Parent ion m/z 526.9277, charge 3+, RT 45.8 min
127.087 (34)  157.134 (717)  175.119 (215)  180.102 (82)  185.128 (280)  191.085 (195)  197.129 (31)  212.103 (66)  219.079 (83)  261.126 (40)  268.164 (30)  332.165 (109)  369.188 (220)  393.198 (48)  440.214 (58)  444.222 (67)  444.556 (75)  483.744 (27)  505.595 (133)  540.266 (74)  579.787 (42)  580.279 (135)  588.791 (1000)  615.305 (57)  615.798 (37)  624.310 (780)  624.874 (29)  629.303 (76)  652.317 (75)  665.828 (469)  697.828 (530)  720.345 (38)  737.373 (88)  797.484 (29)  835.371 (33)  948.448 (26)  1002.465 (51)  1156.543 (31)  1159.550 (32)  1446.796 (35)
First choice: ALM[Oxidation]APNLDSFGRDR
Certainty: 90%
PTMs: oxidation on M3
Elemental formula: C66H107N21O22S
Monoisotopic mass: 1577.7620 Da
Matched intensity: 89%
Bond coverage: 6 of 13
Protein: PAX3- and PAX7-binding protein 1 (PAXBP1, Q9Y5B6)
Position in protein: 505-518
Species: Homo sapiens
Assigned peaks:
175.12,y1
737.37,y6
369.19,y6 2+
540.27,y9 2+
588.79,y10 2+
624.31,y11 2+
697.83,y12 2+
185.13,b2
332.17,b3
720.35,y6-NH3
835.37,y7-NH3
948.45,y8-NH3
1159.55,y10-NH3
579.79,y10-H2O 2+
580.28,y10-NH3 2+
615.31,y11-H2O 2+
615.80,y11-NH3 2+
665.83,y12-CH4SO 2+
268.16,b3-CH4SO
157.13,a2
505.60,parent-CH4SO 3+
191.09,internal-M[Oxidation]A-CO
212.10,internal-PN
219.08,internal-M[Oxidation]A
261.13,internal-LM[Oxidation]
440.21,internal-PNLD

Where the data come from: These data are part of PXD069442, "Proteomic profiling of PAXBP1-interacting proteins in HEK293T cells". The sample was obtained from Homo sapiens. Sample conditions: strain: HEK293T; material: cells; extract: in-gel tryptic digest of gel slices. Digestion: trypsin. Instrument: Orbitrap Fusion; fragmentation: HCD.